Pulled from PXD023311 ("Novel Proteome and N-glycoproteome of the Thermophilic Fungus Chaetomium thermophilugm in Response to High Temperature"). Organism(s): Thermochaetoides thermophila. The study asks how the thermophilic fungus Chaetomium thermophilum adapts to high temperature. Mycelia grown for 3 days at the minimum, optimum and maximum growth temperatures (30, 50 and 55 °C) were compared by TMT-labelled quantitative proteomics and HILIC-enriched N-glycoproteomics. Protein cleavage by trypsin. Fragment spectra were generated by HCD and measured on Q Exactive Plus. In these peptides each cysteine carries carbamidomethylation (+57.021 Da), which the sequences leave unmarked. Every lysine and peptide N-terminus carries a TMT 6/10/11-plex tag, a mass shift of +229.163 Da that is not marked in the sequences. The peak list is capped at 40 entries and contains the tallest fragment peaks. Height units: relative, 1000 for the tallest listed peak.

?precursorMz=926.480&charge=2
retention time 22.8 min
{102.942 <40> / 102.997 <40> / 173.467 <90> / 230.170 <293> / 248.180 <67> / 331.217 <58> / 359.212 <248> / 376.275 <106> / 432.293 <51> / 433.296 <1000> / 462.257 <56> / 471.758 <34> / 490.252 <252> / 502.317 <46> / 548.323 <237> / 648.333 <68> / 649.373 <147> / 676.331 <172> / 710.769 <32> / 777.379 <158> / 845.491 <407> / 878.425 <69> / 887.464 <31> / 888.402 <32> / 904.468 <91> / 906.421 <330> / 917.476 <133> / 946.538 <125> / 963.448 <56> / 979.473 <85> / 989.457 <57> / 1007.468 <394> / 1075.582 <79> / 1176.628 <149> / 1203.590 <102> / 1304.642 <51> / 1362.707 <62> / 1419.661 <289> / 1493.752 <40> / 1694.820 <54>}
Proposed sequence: EMWTETPVTN(deam)GK (confident, 99%)
PTMs: deamidation on N10 | Formula: C76[13C]8H132N16[15N]2O26S | Intensity explained: 89% | Bonds covered: 10 of 11 | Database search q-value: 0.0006 | From protein: Delta(14)-sterol reductase (CTHT_0022090, G0S405) | Species: Chaetomium thermophilum | Measured neutral mass: 1850.945 Da | Residues whose order the peaks leave open: P7-V8
Assignments: intact tag 230.170, a1 331.217, b1 359.212, y1 376.275, y2 433.296, a2 462.257, b2 490.252, y3 548.323, a3 648.333, y4 649.373, b3 676.331, b4 777.379, y6 845.491, a5 878.425, b5-H2O 888.402, b5 906.421, parent-H2O 2+ 917.476, y7 946.538, a6 979.473, b6-H2O 989.457, b6 1007.468, y8 1075.582, y9 1176.628, b8 1203.590, b9 1304.642, y10 1362.707, b10 1419.661, y11 1493.752